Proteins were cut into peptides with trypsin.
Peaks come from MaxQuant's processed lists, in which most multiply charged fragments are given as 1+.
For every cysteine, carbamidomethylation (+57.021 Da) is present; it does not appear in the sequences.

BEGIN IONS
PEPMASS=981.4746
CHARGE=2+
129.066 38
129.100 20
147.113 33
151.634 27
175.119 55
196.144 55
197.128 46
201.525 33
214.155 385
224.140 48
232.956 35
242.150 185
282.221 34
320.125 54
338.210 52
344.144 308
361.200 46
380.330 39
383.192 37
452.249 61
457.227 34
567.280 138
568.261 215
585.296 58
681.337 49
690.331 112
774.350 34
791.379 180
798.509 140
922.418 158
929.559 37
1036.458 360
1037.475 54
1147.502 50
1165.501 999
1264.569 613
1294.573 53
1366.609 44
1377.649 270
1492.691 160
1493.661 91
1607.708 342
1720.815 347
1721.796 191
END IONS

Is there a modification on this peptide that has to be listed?
None to report.

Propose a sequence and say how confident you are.
QILDDLVENMTSNQWR, probability 0.99

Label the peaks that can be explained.
175.119 (y1), 214.155 (a2), 224.140 (b2-H2O), 242.150 (b2), 320.125 (MTS internal), 338.210 (b3-NH3), 344.144 (LDD internal), 361.200 (y2), 452.249 (b4-H2O), 457.227 (ILDD internal), 567.280 (b5-H2O), 568.261 (b5-NH3), 585.296 (b5), 681.337 (b6-NH3), 690.331 (y5), 774.350 (y6-NH3), 791.379 (y6), 922.418 (y7), 1036.458 (y8), 1147.502 (y9-H2O), 1165.501 (y9), 1264.569 (y10), 1377.649 (y11), 1492.691 (y12), 1607.708 (y13), 1720.815 (y14)

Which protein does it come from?
Proteasome-associated protein ECM29 homolog (LOC113495072, A0A7E5VME0, Trichoplusia ni), residues 1204 to 1219.